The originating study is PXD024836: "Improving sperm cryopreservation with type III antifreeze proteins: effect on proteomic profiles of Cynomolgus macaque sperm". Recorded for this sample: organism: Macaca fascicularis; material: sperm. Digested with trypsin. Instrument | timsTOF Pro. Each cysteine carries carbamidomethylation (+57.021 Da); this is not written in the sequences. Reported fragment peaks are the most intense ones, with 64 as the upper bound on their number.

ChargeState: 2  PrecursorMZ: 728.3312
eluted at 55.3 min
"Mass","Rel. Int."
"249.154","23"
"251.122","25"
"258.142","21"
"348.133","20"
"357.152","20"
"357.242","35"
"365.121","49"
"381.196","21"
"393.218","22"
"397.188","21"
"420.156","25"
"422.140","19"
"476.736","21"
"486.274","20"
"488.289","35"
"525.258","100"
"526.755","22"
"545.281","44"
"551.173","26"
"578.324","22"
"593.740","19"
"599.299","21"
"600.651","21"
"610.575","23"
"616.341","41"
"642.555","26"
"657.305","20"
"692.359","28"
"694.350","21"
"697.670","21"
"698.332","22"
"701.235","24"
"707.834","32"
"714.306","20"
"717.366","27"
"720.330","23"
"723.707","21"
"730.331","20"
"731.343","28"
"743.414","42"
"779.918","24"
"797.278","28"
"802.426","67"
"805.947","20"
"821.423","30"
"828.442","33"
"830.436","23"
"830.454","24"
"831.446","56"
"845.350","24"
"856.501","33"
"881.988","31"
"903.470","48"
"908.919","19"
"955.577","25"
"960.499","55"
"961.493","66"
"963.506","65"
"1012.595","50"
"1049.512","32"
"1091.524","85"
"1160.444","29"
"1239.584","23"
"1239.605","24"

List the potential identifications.
#1 GCFMGTWQMPLK - 90%

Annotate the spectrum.
357.242 -> y3, 488.289 -> y4, 616.341 -> y5, 802.426 -> y6, 903.470 -> y7, 960.499 -> y8, 1091.524 -> y9, 365.121 -> b3